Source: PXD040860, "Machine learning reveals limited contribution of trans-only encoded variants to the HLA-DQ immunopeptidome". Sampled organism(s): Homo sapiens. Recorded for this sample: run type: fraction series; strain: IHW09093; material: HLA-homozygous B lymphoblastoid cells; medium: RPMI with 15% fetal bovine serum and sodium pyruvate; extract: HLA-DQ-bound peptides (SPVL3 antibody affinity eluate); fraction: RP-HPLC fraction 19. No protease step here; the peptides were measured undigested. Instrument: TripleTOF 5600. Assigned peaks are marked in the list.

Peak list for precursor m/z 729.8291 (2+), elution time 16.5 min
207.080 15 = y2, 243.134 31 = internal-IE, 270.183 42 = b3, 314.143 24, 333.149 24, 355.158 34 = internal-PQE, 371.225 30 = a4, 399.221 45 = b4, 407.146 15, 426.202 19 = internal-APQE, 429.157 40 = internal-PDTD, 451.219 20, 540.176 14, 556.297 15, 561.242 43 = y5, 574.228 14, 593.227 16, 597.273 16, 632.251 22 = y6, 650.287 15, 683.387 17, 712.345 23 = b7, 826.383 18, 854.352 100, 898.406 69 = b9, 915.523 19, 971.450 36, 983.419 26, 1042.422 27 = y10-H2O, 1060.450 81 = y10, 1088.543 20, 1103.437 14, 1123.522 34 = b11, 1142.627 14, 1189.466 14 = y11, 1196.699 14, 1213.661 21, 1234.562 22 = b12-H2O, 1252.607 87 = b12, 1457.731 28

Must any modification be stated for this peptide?
None.

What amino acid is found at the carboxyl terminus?
The residue is glycine (G).

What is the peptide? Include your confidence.
GVIEPDTDAPQEMG
Estimated probability: 0.99

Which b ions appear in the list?
b3, b4, b7, b9, b11 and b12.

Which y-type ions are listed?
y2, y5, y6, y10 and y11.

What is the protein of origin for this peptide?
Putative protein FAM10A4 (ST13P4, Q8IZP2), residues 83 to 96; it is shared, with other genes numbering 2.

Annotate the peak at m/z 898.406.
At m/z 898.406 the ion is b9, which denotes the first 9 residues (GVIEPDTDA), charge 1+.